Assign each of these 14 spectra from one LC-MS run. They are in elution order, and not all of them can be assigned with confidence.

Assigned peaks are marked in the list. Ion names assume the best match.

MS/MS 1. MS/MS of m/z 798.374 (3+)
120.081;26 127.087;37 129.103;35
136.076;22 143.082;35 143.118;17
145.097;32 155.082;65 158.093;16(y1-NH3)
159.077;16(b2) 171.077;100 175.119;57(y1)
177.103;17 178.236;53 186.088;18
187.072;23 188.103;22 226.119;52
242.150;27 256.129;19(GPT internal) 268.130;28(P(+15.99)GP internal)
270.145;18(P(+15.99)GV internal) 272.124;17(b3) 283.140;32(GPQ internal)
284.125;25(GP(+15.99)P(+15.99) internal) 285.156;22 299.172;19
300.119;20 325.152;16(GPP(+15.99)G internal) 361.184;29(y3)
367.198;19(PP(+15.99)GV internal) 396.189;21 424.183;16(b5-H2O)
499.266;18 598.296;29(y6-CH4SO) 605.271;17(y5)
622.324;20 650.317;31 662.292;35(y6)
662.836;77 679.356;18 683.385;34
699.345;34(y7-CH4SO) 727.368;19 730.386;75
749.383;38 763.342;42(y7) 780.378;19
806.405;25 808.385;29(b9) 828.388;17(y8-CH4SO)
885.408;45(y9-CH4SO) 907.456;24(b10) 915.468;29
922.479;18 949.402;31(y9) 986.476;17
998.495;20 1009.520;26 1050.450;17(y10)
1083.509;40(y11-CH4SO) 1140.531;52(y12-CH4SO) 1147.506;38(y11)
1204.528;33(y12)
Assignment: TGP(+15.99)P(+15.99)GPP(+15.99)GVVGPQGPTGETGPM(+15.99)GER
Chance of being right: 35%
Next best: TGP(+15.99)P(+15.99)GPP(+15.99)GVVGPQGPTGETGP(+15.99)MGER - 25%; TGPP(+15.99)GP(+15.99)P(+15.99)GVVGPQGPTGETGPM(+15.99)GER - 5%
Too few site-determining ions to place the modification firmly.

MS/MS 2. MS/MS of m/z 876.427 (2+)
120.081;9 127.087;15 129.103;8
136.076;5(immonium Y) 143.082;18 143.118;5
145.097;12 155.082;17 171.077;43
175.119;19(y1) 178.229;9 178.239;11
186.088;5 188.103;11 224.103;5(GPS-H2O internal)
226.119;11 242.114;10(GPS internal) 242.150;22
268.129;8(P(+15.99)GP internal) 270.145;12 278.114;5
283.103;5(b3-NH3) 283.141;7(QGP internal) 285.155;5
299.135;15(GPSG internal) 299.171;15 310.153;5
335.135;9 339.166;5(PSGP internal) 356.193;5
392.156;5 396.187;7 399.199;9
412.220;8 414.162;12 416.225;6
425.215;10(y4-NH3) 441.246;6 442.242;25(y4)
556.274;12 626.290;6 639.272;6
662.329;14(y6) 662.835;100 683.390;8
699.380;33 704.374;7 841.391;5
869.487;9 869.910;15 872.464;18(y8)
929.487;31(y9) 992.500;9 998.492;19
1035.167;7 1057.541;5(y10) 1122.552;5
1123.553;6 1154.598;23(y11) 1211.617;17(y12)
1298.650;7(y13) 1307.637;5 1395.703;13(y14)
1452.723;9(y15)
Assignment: GNQGPSGPQGPLGYP(+15.99)GPR
Chance of being right: 70%

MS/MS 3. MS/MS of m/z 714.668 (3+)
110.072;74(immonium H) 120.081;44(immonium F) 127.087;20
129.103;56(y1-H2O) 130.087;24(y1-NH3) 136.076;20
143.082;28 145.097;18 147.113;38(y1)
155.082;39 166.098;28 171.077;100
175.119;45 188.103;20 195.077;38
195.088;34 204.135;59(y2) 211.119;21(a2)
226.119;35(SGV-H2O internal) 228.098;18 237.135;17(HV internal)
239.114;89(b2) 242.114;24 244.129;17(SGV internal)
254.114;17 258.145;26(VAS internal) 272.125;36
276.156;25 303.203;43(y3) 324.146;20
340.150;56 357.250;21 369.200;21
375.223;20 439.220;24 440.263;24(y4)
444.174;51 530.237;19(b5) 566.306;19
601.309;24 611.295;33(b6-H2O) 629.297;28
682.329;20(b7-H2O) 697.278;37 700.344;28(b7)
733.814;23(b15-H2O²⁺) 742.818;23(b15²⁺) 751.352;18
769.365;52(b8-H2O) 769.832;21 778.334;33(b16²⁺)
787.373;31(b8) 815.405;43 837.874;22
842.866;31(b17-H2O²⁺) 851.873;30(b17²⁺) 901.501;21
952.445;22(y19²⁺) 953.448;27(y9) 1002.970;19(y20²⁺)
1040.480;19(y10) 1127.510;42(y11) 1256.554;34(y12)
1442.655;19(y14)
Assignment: HTFSGVASVESSSGEAFHVGK and a sodium ion in place of a proton (+21.982 Da), position not fixed by the fragments
Chance of being right: 90%

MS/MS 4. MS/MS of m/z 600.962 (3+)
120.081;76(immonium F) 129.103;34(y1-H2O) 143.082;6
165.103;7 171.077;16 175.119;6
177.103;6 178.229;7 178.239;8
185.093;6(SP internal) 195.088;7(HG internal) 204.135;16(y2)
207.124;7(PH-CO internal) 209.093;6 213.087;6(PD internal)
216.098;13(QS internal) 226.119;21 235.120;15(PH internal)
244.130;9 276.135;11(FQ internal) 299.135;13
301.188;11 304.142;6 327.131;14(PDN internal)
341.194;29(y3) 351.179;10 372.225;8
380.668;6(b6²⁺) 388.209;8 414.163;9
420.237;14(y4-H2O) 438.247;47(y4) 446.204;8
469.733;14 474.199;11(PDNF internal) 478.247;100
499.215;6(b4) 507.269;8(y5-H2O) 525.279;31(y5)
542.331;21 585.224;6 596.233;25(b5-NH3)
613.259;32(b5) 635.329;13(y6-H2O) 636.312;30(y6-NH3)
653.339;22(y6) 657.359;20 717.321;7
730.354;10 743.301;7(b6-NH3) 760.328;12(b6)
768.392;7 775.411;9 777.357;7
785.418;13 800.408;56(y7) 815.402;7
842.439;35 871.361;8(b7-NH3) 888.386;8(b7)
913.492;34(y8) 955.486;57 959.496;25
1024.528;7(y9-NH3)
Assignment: (+43.01)-DKPDNFQLFQSPHGK
Chance of being right: 30%

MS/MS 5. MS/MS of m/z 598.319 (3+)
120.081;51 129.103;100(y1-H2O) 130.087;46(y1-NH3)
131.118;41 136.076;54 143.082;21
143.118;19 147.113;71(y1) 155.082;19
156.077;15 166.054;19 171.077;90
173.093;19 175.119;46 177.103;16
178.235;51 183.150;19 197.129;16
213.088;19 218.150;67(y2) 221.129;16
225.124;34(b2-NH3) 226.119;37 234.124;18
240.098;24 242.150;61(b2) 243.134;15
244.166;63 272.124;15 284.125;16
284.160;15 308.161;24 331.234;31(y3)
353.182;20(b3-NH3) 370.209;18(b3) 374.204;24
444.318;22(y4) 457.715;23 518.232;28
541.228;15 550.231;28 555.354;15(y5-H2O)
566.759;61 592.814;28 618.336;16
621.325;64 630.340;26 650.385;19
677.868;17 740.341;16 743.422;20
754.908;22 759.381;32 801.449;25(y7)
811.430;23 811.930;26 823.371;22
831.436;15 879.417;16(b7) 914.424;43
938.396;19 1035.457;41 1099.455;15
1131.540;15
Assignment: LQQLEDKLNNELLAK and an aluminium ion in place of three protons (+23.958 Da), position not fixed by the fragments
Chance of being right: 90%

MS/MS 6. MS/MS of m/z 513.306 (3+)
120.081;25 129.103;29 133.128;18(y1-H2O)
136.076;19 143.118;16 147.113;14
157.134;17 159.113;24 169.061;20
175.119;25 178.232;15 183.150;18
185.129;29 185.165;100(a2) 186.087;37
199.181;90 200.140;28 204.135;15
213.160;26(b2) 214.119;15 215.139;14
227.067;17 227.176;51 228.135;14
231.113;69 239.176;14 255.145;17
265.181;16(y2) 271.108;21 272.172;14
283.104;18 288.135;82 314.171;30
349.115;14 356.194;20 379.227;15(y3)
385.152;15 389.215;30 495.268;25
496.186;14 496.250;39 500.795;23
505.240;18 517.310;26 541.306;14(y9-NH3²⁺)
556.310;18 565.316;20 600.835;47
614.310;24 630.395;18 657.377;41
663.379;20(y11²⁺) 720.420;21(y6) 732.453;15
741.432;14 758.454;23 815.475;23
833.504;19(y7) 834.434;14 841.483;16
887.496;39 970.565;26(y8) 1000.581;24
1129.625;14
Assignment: LVNLQHLDLLNNK(+4.03)
Chance of being right: 75%

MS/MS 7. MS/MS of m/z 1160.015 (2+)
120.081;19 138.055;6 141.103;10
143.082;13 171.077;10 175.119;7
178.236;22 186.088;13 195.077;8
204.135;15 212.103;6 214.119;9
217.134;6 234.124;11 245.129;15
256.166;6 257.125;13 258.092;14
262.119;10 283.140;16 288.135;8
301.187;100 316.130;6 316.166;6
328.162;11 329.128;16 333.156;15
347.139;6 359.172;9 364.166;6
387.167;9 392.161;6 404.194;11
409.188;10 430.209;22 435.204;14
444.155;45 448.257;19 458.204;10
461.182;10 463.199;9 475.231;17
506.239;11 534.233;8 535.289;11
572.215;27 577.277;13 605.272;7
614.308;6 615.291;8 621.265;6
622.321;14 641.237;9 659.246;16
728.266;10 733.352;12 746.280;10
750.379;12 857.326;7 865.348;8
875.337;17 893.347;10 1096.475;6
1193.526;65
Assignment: unassigned

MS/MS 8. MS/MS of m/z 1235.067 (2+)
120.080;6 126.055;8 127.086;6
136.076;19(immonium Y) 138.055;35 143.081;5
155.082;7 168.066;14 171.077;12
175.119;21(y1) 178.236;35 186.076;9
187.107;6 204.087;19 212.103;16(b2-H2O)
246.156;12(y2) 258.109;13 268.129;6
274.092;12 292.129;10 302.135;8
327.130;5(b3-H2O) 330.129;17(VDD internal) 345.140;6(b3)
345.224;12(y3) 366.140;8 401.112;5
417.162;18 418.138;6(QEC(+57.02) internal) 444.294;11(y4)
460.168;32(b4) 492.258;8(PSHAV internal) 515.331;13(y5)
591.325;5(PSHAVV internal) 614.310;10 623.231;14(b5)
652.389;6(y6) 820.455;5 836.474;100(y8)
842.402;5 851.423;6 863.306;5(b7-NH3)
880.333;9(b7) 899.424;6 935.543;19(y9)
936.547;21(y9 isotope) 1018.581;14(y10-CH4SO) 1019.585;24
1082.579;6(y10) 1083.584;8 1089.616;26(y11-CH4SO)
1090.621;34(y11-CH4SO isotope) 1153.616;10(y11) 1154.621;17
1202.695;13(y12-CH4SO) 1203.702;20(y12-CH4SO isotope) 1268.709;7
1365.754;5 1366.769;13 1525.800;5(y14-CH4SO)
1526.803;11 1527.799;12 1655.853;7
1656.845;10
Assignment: (+43.01)-SVDDYQEC(+57.02)YLAM(+15.99)VPSHAVVAR
Chance of being right: 85%
Theoretical neutral mass: 2468.1100 Da | Order not shown by the fragments: S1-D3, Q6-E7, C8-L10, P14-S15

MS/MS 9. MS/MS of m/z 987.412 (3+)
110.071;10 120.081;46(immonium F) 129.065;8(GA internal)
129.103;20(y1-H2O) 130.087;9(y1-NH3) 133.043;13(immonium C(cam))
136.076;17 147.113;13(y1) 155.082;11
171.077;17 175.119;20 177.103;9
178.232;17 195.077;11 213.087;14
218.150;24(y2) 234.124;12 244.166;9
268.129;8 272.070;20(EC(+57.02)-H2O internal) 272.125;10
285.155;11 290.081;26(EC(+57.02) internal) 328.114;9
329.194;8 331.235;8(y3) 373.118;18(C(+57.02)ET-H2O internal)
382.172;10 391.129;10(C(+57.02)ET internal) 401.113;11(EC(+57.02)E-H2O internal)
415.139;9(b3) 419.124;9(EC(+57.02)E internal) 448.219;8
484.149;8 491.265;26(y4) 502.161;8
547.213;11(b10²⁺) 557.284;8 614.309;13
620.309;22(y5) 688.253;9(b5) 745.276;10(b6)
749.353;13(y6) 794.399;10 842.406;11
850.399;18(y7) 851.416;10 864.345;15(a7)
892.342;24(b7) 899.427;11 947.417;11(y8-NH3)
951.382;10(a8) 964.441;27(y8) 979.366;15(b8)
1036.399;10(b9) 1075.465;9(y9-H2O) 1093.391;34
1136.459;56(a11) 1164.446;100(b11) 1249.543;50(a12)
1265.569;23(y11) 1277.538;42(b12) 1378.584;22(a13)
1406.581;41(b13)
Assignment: C(+39.99)DRWSGFSGGAIEC(+57.02)ETAENTEEC(+57.02)IAK
Chance of being right: 70%

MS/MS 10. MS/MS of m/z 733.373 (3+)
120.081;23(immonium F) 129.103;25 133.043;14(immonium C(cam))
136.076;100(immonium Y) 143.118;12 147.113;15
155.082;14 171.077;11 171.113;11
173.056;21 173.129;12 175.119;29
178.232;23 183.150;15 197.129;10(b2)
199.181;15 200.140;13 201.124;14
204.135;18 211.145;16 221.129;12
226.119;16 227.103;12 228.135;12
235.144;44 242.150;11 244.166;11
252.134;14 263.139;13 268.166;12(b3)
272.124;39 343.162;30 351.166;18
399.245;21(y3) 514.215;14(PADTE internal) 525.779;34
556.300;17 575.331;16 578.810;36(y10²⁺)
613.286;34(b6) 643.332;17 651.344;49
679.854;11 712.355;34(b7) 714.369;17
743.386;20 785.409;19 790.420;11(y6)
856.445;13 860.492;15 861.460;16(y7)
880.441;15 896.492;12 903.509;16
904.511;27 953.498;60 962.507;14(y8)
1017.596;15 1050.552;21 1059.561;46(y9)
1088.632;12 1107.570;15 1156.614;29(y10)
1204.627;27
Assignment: VPADTEVVC(+57.02)APPTAYIDFAR(+6.02)
Chance of being right: 99%
Theoretical neutral mass: 2197.0821 Da | Order not shown by the fragments: V1-P2, D4-E6, V8-A10, Y15-D17, F18-R20

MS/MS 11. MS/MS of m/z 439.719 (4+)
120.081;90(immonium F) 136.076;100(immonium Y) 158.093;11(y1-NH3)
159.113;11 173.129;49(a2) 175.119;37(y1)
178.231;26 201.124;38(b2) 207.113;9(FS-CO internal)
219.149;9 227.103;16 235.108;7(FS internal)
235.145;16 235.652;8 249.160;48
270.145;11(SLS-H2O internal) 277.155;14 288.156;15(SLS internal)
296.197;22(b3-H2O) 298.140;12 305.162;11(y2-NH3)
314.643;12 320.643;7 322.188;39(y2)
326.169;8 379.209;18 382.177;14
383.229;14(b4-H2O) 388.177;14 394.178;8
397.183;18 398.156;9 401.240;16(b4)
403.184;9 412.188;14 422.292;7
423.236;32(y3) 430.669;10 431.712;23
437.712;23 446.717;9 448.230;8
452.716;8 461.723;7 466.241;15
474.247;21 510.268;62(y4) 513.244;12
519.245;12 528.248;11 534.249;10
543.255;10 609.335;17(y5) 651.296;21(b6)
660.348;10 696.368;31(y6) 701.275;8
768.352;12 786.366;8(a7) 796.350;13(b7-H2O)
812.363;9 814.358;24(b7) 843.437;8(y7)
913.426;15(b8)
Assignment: ISLSPEYVFSVSTFR and an aluminium ion in place of three protons (+23.958 Da), position not fixed by the fragments
Chance of being right: 90%

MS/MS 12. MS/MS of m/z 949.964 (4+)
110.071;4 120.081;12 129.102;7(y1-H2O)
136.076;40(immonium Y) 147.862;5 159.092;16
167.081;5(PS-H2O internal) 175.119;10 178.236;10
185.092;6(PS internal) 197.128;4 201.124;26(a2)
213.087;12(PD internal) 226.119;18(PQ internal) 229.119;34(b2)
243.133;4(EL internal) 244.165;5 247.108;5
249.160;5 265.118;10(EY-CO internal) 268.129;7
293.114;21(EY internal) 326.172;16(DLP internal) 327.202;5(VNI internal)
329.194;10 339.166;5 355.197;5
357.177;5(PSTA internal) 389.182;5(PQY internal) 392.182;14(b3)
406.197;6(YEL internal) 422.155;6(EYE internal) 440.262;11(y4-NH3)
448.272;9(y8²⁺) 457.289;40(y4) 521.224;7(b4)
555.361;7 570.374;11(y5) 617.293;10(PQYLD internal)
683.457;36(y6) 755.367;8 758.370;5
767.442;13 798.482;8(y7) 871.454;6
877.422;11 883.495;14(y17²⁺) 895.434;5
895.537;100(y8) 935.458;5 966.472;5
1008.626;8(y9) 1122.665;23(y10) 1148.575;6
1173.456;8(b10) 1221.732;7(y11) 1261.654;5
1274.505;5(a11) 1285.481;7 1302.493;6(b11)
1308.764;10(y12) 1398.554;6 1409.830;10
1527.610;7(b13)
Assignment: VEYELSEEGDEPQYLDLPSTATSVNIPDLLPGRK + a sodium ion in place of a proton (+21.982 Da) (site open)
Chance of being right: 90%

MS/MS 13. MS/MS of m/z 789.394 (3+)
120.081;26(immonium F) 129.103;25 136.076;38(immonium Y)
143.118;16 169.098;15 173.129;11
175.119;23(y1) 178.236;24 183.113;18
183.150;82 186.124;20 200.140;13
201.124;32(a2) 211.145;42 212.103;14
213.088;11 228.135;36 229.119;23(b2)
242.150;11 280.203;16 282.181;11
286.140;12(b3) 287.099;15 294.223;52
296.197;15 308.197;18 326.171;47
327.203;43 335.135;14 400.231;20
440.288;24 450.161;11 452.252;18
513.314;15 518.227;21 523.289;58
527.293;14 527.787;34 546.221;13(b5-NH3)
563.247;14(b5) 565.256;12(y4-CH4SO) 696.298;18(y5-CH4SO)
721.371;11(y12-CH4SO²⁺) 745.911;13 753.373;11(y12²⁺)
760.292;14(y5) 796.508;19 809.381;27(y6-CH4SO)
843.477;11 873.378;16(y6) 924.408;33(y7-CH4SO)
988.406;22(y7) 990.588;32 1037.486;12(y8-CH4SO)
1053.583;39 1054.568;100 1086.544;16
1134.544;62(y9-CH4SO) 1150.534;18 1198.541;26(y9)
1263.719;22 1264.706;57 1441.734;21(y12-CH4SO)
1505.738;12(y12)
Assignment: LDGNYLK(+57.02)PPIPLDLMM(+15.99)C(+57.02)FR
Chance of being right: 40%
Next best: LDGNYLK(+57.02)PPIPLDLM(+15.99)MC(+57.02)FR - 30%
Too few site-determining ions to place the modification firmly.

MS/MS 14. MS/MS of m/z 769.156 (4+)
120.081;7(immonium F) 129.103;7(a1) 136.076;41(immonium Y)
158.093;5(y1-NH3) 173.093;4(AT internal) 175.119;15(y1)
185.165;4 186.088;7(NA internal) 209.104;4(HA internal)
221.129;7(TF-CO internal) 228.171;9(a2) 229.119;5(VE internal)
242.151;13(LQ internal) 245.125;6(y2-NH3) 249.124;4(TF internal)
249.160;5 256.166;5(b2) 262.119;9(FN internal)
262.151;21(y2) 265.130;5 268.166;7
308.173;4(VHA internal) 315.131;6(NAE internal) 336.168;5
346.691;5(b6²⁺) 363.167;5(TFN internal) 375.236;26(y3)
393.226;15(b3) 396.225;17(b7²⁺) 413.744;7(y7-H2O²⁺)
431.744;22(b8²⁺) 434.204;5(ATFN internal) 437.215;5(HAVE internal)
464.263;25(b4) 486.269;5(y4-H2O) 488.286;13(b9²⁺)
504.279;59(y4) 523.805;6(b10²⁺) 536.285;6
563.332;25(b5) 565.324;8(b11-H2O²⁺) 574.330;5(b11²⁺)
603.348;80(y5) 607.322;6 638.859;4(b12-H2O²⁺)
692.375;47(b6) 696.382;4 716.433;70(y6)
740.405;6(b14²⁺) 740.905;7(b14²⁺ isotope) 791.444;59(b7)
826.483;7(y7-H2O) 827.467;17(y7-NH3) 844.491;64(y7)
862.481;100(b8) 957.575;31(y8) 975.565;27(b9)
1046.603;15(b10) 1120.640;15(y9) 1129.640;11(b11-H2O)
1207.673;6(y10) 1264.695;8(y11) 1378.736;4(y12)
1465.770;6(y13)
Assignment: (+57.02)-VVHAVEVALATFNAESNGSYLQLVEISR
Chance of being right: 70%

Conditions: Taxon: Homo sapiens. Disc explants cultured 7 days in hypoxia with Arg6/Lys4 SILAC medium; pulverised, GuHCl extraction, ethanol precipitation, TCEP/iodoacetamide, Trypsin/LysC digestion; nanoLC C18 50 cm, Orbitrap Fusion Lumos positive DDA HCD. Digested with trypsin. Acquisition: HCD on Orbitrap Fusion Lumos.